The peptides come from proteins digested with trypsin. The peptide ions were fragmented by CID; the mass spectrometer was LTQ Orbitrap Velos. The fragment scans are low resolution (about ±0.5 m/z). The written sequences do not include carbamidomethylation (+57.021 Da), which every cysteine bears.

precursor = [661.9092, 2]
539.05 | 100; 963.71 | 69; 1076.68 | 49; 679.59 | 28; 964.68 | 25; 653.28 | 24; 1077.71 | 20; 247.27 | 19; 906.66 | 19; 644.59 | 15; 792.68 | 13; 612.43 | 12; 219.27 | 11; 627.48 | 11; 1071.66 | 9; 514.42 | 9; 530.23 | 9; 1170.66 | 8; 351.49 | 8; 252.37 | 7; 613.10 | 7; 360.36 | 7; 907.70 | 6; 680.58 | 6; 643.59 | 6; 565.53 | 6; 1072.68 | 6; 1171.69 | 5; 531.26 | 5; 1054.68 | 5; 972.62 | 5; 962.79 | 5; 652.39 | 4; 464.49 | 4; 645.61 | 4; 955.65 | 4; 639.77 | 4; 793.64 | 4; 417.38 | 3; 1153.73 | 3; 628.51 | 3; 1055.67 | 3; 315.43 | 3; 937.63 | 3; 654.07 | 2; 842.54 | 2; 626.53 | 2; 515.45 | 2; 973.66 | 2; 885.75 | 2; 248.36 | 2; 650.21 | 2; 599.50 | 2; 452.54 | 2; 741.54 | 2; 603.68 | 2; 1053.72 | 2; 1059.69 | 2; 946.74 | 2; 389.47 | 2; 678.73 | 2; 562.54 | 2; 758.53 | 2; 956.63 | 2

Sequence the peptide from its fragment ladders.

The precursor at m/z 661.9092, charge 2+, has a neutral mass of 1321.804 Da.

Series: y; read from: C-terminus; start: water plus a proton (19.018):
y 252.37: +233.35 = residues left unassigned
y 351.49: +99.12 = V
y 464.49: +113.00 = L/I
y 565.53: +101.04 = T
y 679.59: +114.06 = N
y 792.68: +113.09 = L/I
y 906.66: +113.98 = N
y 963.71: +57.05 = G
y 1076.68: +112.97 = L/I
Step from the last y ion to MH+: 246.13 = a gap (could be D + M, or F + V, or M(+15.99) + V, in either order)

b ladder as read from the N-terminus, with a proton (1.007) as the base:
b2 247.27: +246.26 = a gap (could be D + M, or F + V, or M(+15.99) + V, in either order)
b3 360.36: +113.09 = L/I
b4 417.38: +57.02 = G
b6 644.59: +227.21 = a gap (could be A + R, or K/Q + V, or L/I + N, in either order)
b7 758.53: +113.94 = N
b9 972.62: +214.09 = a gap (could be D + V, or L/I + T, in either order)
b10 1071.66: +99.04 = V
b11 1170.66: +99.00 = V
Taking water and the last b ion from MH+ leaves 134.14 = residues left unassigned

Result: (246.26 Da)LGNLNTLVV(134.14 Da), incomplete where a mass is shown. Leu and Ile weigh the same, so both are written L.

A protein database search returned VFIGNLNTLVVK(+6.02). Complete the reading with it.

Gap 246.26 -> VF (246.137)
Gap 134.14 -> K(+6.02) (134.115)
Peptide mass: 1321.807 Da (calculated).

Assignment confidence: almost certain
Peaks accounted for: 539.05 (y10++), 963.71 (y9), 1076.68 (y10), 679.59 (y6), 964.68 (y9 M+1), 653.28 (precursor-H2O++), 1077.71 (y10 M+1), 247.27 (b2), 906.66 (y8), 644.59 (b6), 792.68 (y7), 612.43 (y11++), 219.27 (a2), 627.48 (b6-NH3), 1071.66 (b10), 514.42 (b5-NH3), 530.23 (y10-H2O++), 1170.66 (b11), 351.49 (y3), 252.37 (y2), 360.36 (b3), 907.70 (y8 M+1), 680.58 (y6 M+1), 565.53 (y5), 1072.68 (b10 M+1), 1171.69 (b11 M+1), 1054.68 (b10-NH3), 972.62 (b9), 464.49 (y4), 645.61 (b6 M+1), 955.65 (b9-NH3), 793.64 (y7 M+1), 417.38 (b4), 1153.73 (b11-NH3), 628.51 (b6-NH3 M+1), 1055.67 (b10-NH3 M+1), 842.54 (b8-NH3), 626.53 (b6-H2O), 515.45 (b5-NH3 M+1), 973.66 (b9 M+1), 741.54 (b7-NH3), 1053.72 (b10-H2O), 758.53 (b7), 956.63 (b9-NH3 M+1)